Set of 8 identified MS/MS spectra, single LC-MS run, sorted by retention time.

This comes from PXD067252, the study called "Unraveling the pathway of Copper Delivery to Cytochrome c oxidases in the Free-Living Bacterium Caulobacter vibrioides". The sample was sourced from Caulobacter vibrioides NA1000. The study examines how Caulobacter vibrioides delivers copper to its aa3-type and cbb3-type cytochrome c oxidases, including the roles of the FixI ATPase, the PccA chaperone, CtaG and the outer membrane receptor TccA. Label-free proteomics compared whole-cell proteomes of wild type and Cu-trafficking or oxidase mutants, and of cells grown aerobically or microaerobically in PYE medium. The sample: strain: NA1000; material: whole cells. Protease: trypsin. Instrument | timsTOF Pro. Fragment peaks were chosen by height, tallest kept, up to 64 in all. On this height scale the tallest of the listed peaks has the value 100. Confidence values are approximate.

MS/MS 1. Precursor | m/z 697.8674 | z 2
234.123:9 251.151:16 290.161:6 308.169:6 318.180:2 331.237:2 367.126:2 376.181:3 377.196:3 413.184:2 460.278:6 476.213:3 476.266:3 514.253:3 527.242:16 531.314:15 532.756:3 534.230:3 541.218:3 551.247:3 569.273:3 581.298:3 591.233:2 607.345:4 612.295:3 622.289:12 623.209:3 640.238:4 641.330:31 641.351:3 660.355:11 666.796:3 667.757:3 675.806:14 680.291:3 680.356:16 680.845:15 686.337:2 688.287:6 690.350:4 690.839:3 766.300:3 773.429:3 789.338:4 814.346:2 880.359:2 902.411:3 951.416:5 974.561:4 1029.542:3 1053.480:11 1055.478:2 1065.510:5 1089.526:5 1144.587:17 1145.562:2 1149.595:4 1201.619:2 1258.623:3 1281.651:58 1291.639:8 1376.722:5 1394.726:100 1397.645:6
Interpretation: LHDGAGEVTAISKP (confidence 90%)
What each peak is: 251.151 = b2; 551.247 = b6; 641.330 = y13(2+); 680.291 = b7; 1029.542 = y11; 1144.587 = y12; 1281.651 = y13; 1394.726 = p
Probable co-eluting peptide: HGLSVLTPDADDR (2+, m/z 698.35): 476.213 = y4; 688.287 = y6; 789.338 = y7; 1258.623 = y12

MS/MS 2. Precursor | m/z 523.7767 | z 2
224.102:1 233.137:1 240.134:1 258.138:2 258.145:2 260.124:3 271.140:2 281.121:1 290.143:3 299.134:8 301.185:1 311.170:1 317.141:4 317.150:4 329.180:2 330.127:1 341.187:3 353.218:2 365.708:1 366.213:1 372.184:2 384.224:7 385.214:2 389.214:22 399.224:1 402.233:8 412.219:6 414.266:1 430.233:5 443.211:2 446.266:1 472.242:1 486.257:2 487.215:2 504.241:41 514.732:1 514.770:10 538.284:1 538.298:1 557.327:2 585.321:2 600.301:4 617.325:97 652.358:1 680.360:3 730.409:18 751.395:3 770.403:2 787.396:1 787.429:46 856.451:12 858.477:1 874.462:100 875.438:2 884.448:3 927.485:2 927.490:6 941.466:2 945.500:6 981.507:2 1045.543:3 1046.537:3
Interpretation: TASGILDVDR (confidence 99%)
What each peak is: 240.134 = int. SGI-H2O; 258.145 = int. SGI; 260.124 = b3; 290.143 = y2; 299.134 = b4-H2O; 329.180 = int. ASGI; 330.127 = int. DVD; 365.708 = y6(2+); 372.184 = y3-NH3; 385.214 = y7-H2O(2+); 389.214 = y3; 399.224 = int. GILD; 402.233 = a5; 412.219 = b5-H2O; 430.233 = b5; 443.211 = int. LDVD; 487.215 = y4-NH3; 504.241 = y4; 514.770 = p-H2O(2+); 600.301 = y5-NH3; 617.325 = y5; 730.409 = y6; 770.403 = y7-NH3; 787.429 = y7; 856.451 = y8-H2O; 874.462 = y8; 927.490 = y9-H2O; 945.500 = y9

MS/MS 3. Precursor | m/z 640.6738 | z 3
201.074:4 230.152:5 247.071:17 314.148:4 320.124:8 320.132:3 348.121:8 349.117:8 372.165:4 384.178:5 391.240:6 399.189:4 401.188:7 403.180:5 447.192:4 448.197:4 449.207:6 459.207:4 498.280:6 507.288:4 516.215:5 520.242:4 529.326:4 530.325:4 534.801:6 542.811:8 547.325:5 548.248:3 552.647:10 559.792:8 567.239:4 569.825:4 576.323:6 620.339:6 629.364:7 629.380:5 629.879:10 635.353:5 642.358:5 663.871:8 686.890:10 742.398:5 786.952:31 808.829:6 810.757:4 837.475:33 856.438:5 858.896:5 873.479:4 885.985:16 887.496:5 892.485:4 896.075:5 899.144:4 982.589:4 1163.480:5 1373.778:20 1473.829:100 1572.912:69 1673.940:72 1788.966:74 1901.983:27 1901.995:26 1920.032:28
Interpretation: MDTVTDLSLREIGVAATK (confidence 90%)
What each peak is: 230.152 = y2-H2O; 247.071 = b2; 320.124 = a3; 348.121 = b3; 447.192 = b4; 520.242 = a5; 529.326 = y10(2+); 548.248 = b5; 629.380 = y12(2+); 686.890 = y13(2+); 786.952 = y15(2+); 837.475 = y16(2+); 885.985 = y17-H2O(2+); 1473.829 = y14; 1572.912 = y15; 1673.940 = y16; 1788.966 = y17

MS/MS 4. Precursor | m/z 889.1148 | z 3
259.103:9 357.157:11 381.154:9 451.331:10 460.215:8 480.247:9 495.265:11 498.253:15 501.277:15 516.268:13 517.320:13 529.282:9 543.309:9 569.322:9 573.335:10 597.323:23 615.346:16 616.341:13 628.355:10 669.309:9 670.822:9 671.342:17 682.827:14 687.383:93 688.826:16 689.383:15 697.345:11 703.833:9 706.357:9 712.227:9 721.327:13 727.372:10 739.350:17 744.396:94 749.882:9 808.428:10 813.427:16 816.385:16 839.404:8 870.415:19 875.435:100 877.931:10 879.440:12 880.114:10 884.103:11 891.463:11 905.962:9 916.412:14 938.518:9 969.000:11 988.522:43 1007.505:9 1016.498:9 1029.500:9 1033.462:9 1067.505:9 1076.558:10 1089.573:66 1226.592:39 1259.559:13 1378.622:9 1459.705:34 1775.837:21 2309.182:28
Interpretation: LAETTVDGTSGGGMVTVTLMGNGELVR (confidence 90%)
What each peak is: 259.103 = int. SGGG; 498.253 = b5-H2O; 516.268 = b5; 573.335 = y5; 597.323 = b6-H2O; 615.346 = b6; 687.383 = y6; 727.372 = y7-NH3; 744.396 = y7; 808.428 = y16-H2O(2+); 870.415 = b9-H2O; 875.435 = y8; 988.522 = y9; 1089.573 = y10; 1259.559 = b14-H2O

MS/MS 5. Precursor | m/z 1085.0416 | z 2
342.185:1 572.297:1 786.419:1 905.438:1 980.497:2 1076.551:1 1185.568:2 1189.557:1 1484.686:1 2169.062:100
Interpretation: MPIVMITGHGDIPMAVEAMR (confidence 90%)
What each peak is: 342.185 = b3; 786.419 = b7; 905.438 = y17-H2O(2+); 980.497 = b9; 1189.557 = y11; 1484.686 = y14; 2169.062 = p

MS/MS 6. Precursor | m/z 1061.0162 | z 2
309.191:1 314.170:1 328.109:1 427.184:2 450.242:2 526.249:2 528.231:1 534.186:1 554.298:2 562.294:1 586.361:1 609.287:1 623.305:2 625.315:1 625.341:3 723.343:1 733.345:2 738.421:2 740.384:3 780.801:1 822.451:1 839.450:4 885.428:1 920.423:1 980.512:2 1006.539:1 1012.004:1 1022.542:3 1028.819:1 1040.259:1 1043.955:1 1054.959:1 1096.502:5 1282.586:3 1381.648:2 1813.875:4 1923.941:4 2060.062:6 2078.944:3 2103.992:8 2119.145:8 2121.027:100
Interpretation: VPDDVTIVWPDDNFGYIR (confidence 90%)
What each peak is: 427.184 = b4; 526.249 = b5; 609.287 = b6-H2O; 740.384 = b7; 839.450 = b8; 1096.502 = y9; 1282.586 = y10; 1381.648 = y11; 2121.027 = p

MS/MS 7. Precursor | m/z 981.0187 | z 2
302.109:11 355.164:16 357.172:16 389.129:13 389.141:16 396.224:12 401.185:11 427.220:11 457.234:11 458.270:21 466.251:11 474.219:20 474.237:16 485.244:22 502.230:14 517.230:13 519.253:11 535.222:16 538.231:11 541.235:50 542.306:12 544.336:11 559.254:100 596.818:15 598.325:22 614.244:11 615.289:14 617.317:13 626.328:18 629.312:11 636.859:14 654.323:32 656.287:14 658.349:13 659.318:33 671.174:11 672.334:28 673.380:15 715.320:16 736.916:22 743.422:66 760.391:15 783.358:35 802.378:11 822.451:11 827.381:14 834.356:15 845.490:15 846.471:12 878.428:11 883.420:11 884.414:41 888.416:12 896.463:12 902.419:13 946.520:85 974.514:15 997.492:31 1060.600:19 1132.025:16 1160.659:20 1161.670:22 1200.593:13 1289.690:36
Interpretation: AVWDSIETITTAEAALAAK (confidence 90%)
What each peak is: 389.141 = int. WDS; 502.230 = int. WDSI; 541.235 = b5-H2O; 544.336 = y6; 559.254 = b5; 654.323 = b6-H2O; 672.334 = b6; 673.380 = y7; 783.358 = b7-H2O; 884.414 = b8-H2O; 902.419 = b8; 946.520 = y10; 997.492 = b9-H2O; 1160.659 = y12; 1161.670 = y12 13C; 1289.690 = y13

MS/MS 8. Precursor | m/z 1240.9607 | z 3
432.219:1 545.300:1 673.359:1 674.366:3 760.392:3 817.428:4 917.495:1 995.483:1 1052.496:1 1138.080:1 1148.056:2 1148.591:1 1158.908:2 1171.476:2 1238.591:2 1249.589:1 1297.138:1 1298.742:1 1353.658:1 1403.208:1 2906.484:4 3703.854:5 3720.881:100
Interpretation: QAPAERPQSSGAGAGATSEEAQIVEAVIVVGSQIEGAR (confidence 90%)
What each peak is: 432.219 = y4; 545.300 = y5; 673.359 = y6; 760.392 = y7; 817.428 = y8; 1052.496 = b10; 1238.591 = b26-H2O(2+); 1297.138 = b27(2+); 1298.742 = y13; 1353.658 = b28(2+); 1403.208 = b29(2+); 3720.881 = p